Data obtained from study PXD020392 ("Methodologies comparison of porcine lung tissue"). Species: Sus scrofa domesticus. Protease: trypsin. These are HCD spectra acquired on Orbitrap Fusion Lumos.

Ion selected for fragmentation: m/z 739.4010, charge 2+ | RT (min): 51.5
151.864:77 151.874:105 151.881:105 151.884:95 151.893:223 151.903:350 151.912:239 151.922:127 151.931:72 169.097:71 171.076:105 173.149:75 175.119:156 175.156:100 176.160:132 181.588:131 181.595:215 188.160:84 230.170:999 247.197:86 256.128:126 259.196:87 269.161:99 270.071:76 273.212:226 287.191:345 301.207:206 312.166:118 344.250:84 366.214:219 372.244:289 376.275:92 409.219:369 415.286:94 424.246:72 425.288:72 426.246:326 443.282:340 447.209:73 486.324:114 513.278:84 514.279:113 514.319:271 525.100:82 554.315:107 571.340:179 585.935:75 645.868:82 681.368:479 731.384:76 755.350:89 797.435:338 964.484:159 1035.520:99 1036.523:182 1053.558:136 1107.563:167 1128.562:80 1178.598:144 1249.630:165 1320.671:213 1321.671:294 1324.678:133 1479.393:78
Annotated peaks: 175.119 y1 | 426.246 y4 | 513.278 y5 | 681.368 y7 | 964.484 y10 | 1035.520 y11 | 301.207 b1 | 372.244 b2 | 443.282 b3 | 514.319 b4 | 571.340 b5 | 797.435 b7 | 312.166 y3-NH3 | 409.219 y4-NH3 | 273.212 a1 | 344.250 a2 | 415.286 a3 | 486.324 a4 | 256.128 int PAS | 230.170 cleaved tag
Best hit: (+229.16)-AAAAGPEPASPPGR
Est. probability: 0.99
Other candidates: n/a
PTMs: a TMT 6/10/11-plex tag on the N-terminus
Molecular formula: C61[13C]4H105N18[15N]O20
Calculated mass: 1476.7888 Da
Mass error: -0.9 ppm
Matched intensity: 47%
Cleavages seen: 9 of 13
Precursor neutral mass: 1476.787 Da
Stretches of unproven order: P6-E7, P8-A9, P11-G13